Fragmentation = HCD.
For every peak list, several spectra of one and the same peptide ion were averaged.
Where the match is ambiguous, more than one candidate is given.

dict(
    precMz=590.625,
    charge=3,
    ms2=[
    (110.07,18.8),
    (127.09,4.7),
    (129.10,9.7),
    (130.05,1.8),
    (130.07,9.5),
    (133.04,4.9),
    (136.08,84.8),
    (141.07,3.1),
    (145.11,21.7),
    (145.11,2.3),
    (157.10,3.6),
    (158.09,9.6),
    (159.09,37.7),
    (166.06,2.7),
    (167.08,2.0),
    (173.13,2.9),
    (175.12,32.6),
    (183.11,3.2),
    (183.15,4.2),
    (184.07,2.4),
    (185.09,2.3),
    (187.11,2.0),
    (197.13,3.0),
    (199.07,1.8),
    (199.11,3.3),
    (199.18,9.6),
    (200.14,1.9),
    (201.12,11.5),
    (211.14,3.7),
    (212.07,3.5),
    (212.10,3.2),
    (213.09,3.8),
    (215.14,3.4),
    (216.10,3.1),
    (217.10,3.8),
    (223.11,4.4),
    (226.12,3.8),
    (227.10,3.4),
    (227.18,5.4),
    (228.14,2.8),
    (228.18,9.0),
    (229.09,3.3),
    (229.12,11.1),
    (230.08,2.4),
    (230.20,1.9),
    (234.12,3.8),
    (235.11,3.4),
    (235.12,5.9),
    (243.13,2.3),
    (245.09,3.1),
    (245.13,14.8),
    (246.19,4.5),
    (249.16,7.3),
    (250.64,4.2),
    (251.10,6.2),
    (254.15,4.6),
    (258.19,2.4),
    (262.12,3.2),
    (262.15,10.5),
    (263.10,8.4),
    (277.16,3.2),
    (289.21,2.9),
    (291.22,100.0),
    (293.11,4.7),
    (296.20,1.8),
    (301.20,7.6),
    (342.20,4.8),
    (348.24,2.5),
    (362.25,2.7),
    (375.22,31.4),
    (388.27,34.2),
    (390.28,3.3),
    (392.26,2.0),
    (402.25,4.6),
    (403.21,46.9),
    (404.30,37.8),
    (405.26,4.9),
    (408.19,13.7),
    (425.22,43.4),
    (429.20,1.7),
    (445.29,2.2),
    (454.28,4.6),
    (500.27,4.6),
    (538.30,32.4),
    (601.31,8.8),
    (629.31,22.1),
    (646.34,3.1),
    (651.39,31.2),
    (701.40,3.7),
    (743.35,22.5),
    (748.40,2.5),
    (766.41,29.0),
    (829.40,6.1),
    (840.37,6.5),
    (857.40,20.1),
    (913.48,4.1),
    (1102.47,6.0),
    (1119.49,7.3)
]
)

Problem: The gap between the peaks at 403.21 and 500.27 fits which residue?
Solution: Taking the difference yields 97.06, in agreement with proline (P), residue mass 97.05.

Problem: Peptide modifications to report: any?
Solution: Yes, record an iTRAQ 4-plex tag on the N-terminus and cyclisation to pyroglutamate on E1.

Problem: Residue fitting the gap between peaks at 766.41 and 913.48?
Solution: gap=147.07; residue=phenylalanine (F); residue mass=147.07

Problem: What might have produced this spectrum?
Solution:
- [+144.1021]-E[-18.0106]FPENNFDLIYSR	99%

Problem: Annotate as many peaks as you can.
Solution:
- immonium Y, 136.08
- whole tag, 145.11
- y1-NH3+, 158.09
- y1+, 175.12
- int PE-CO, 199.11
- int LI-CO, 199.18
- int DL-CO, 201.12
- int YS-CO, 223.11
- int PE, 227.10
- int LI, 227.18
- int NN, 229.09
- int DL, 229.12
- int NF-CO, 234.12
- int FD-CO, 235.11
- y2-NH3+, 245.13
- int IY-CO, 249.16
- int YS, 251.10
- int NF, 262.12
- y2+, 262.15
- int FD, 263.10
- int IY, 277.16
- int DLI, 342.20
- a2+, 375.22
- b2+, 403.21
- y3-NH3+, 408.19
- y3+, 425.22
- b3+, 500.27
- y4+, 538.30
- a4+, 601.31
- b4+, 629.31
- y5+, 651.39
- b5+, 743.35
- y6-H2O+, 748.40
- y6+, 766.41
- a6+, 829.40
- b6-NH3+, 840.37
- b6+, 857.40
- y7+, 913.48
- b8-NH3+, 1102.47
- b8+, 1119.49

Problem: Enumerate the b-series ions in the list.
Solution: b2, b3, b4, b5, b6 and b8.

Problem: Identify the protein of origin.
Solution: Phosphoethanolamine N-methyltransferase (PMT, Q8IDQ9), residues 115 to 127.

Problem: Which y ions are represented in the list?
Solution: y1, y2, y3, y4, y5, y6 and y7.

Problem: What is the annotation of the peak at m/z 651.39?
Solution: The peak at m/z 651.39 is y5+: the last 5 residues (LIYSR), charge 1+.